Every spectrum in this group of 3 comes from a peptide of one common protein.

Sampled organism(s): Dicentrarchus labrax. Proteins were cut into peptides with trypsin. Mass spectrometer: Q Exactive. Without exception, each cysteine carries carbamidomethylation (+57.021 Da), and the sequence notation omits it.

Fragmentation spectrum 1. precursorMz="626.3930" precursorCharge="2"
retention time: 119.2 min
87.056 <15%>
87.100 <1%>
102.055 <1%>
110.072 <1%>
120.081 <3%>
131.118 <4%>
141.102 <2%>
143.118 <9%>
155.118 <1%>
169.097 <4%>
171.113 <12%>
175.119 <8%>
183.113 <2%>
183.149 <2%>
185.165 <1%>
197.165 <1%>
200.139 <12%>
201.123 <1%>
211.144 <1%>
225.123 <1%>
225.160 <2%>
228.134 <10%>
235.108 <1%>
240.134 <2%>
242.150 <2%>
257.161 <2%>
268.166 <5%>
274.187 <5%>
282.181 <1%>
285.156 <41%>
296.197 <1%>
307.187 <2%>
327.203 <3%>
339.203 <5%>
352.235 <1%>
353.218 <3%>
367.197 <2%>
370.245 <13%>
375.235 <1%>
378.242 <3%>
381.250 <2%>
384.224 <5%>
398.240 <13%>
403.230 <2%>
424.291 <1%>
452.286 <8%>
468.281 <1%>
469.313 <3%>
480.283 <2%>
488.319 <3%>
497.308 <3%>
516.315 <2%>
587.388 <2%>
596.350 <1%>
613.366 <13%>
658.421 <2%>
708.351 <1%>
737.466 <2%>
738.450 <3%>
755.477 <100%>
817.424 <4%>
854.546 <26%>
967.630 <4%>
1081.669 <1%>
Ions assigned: N immonium 87.056, int. PA-CO 141.102, a2 143.118, int. PA 169.097, b2 171.113, y1 175.119, int. IS-H2O 183.113, int. LN-CO 200.139, int. IS 201.123, int. LN 228.134, a3 257.161, int. VPA 268.166, b3 285.156, int. NIV 327.203, a4 370.245, y3 375.235, y7^2+ 378.242, int. IVPA 381.250, b4 398.240, int. PAVIS 468.281, a5 469.313, b5-NH3 480.283, y4 488.319, b5 497.308, y5 587.388, y6 658.421, y7-H2O 737.466, y7-NH3 738.450, y7 755.477, y8 854.546, y9 967.630, y10 1081.669
Rank 1: GLNIVPAVISLR
Probability correct: 99%
Other candidates: nothing close

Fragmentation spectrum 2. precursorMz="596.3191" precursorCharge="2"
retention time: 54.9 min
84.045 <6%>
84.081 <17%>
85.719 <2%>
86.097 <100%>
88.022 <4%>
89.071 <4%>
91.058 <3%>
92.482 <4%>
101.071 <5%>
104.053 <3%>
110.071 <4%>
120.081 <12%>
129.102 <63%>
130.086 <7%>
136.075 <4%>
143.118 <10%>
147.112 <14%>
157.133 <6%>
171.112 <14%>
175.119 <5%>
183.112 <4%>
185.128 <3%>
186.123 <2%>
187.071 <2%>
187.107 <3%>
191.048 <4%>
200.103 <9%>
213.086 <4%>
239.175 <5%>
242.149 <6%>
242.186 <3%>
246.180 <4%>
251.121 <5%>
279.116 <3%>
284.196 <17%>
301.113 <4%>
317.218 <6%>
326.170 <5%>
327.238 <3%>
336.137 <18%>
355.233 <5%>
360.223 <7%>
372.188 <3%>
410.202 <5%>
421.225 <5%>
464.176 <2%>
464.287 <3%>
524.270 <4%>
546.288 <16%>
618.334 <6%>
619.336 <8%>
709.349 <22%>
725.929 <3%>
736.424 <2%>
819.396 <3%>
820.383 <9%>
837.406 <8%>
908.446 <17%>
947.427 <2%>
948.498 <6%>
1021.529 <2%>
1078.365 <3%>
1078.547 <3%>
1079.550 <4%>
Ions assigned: E-H2O immonium 84.045, K-NH3 immonium 84.081, L/I immonium 86.097, Q immonium 101.071, y1-H2O 129.102, y1-NH3 130.086, Y immonium 136.075, a2 143.118, y1 147.112, int. LA-CO 157.133, b2 171.112, int. LA 185.128, int. GE 187.071, int. AQ 200.103, int. GLA 242.149, y2 246.180, b3 284.196, int. GEN 301.113, a4 327.238, b4 355.233, y3 360.223, y7-H2O^2+ 410.202, int. YGEN 464.176, y5 546.288, y6 709.349, y7-H2O 819.396, y7-NH3 820.383, y7 837.406, y8 908.446, y9 1021.529, y10 1078.547, y10 13C 1079.550
Rank 1: LGLAQYGENVK
Probability correct: 90%
Other candidates: nothing close

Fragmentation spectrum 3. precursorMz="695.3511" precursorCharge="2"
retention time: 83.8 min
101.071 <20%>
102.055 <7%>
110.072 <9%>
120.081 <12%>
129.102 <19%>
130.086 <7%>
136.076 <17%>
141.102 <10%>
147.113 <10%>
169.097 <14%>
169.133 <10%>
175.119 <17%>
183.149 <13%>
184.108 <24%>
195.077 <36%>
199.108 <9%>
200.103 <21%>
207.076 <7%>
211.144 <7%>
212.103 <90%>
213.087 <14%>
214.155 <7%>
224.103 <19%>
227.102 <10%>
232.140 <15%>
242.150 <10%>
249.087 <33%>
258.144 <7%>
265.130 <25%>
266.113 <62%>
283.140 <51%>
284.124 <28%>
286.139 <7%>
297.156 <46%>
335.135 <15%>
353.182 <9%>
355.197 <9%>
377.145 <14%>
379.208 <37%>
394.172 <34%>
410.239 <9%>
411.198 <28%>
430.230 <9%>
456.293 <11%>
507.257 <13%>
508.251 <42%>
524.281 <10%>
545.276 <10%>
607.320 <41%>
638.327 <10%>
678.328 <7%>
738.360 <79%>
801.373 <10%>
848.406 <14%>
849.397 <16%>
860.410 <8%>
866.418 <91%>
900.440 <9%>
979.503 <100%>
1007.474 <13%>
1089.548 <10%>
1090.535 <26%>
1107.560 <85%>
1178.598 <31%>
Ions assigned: Q immonium 101.071, E immonium 102.055, F immonium 120.081, int. PA-CO 141.102, int. PA 169.097, y1 175.119, a2 184.108, b2-NH3 195.077, int. AQ 200.103, b2 212.103, int. QL-CO 214.155, y2 232.140, int. QL 242.150, b3-H2O 265.130, b3-NH3 266.113, b3 283.140, int. PAQ 297.156, y3 379.208, b4-NH3 394.172, int. PAQL 410.239, b4 411.198, b5-NH3 507.257, y4 508.251, b5 524.281, y9-H2O^2+ 545.276, y5 607.320, y11^2+ 638.327, y6 738.360, y7-H2O 848.406, y7-NH3 849.397, y7 866.418, y8 979.503, y9-H2O 1089.548, y9-NH3 1090.535, y9 1107.560, y10 1178.598
Rank 1: NPAQLQMVEFGR
Probability correct: 99%
Other candidates: nothing close

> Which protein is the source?
Collagen type VI alpha 6 chain (LOC127362922, A0A8P4GET1).